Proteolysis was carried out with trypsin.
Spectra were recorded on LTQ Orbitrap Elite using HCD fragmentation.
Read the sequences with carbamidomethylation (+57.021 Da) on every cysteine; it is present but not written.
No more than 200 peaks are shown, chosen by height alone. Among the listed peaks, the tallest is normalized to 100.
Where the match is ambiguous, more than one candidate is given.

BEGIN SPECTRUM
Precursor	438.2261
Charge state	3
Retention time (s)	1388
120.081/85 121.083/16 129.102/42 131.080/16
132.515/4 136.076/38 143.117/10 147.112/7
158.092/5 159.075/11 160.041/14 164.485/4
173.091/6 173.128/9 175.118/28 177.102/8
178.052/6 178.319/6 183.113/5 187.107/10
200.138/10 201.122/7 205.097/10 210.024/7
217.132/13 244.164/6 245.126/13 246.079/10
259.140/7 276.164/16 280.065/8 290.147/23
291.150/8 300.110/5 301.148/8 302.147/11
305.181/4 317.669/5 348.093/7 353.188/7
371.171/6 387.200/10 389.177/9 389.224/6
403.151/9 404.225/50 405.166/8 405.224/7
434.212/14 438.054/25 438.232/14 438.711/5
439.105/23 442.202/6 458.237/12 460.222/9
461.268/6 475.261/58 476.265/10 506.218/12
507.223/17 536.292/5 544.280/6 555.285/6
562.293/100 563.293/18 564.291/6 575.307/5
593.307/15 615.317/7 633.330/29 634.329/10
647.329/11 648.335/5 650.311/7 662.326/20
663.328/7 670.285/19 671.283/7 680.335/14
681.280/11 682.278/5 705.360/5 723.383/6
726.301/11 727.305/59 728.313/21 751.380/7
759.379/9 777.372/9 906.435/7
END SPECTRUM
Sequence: KYPFGSASAQTR, probability 99%
Modified residues: none; Formula: C58H89N17O18; Error: -0.5 ppm; Matched intensity: 56%; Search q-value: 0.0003; Residues whose order the peaks leave open: K1-P3
Fragment ions:
y5	562.293
immonium F	120.081
y4	475.261
y3	404.225
immonium Y	136.076
y6	633.330
y1	175.118
b6-H2O	662.326
y5 isotope	563.293
immonium F isotope	121.083
y2	276.164
internal SA-CO	131.080
b5	593.307
b6	680.335
internal PF-CO	217.132
internal PF	245.126
y4-NH3	458.237
internal SA	159.075
internal PFG	302.147
y4 isotope	476.265
internal FG	205.097
y3-NH3	387.200
y6 isotope	634.329
y8	777.372
y8-H2O	759.379
internal FG-CO	177.102
internal AQT	301.148
b7	751.380
y6-H2O	615.317
b6-H2O isotope	663.328
y3 isotope	405.224
y2-NH3	259.140
y9-H2O	906.435
a7	723.383
b3	389.224
y5-H2O	544.280
y5 2nd isotope	564.291
b5-H2O	575.307
y1-NH3	158.092
b4	536.292